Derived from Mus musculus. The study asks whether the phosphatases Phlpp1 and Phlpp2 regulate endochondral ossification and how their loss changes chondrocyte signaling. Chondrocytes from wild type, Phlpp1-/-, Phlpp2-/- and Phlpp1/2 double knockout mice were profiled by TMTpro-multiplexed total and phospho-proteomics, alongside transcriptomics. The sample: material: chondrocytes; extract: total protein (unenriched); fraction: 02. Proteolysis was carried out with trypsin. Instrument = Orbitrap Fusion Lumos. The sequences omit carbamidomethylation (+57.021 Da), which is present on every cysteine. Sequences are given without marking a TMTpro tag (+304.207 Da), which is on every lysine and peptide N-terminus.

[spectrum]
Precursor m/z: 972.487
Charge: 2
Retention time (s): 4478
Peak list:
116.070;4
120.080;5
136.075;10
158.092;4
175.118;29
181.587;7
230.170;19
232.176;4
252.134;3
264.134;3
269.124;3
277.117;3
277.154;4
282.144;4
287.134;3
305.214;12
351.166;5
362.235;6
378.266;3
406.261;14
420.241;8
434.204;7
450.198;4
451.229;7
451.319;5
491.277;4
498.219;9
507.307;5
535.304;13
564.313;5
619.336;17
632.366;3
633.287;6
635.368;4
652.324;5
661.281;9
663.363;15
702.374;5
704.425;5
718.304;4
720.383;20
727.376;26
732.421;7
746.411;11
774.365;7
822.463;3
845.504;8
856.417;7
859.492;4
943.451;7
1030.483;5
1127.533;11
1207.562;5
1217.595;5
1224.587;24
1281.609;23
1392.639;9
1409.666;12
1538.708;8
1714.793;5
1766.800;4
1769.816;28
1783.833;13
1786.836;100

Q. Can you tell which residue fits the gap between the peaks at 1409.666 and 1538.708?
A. The interval measures 129.042 and matches glutamate (E), residue mass 129.043.

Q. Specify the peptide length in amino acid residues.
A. A total of 14 residues.

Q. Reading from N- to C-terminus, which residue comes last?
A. That is arginine (R).

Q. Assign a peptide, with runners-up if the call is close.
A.
* TEQGPPSSEYIFER - near certain

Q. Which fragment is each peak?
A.
y1 175.118
y5 727.376
y10 1224.587
y11 1281.609
b4 720.383
b3 663.363
b1 406.261
b2 535.304
tag ion 305.214
y12 1409.666
y9 1127.533
Imm-Y 136.075
int. PPSSE 498.219
int. PPSSEY 661.281
y12-NH3 1392.639
y13 1538.708
y7 943.451
y3-NH3 434.204
y6 856.417
y3 451.229
a2 507.307
b9 1217.595
Imm-F 120.080
y10-NH3 1207.562
y8 1030.483
b4-H2O 702.374
y4 564.313
int. PPS 282.144
a3 635.368
y1-NH3 158.092
int. YI 277.154
int. GPP 252.134
y2-NH3 287.134
a1 378.266
int. FE 277.117
int. PPS-H2O 264.134

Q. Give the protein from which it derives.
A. Ornithine aminotransferase, mitochondrial (Oat, P29758), residues 33 to 46.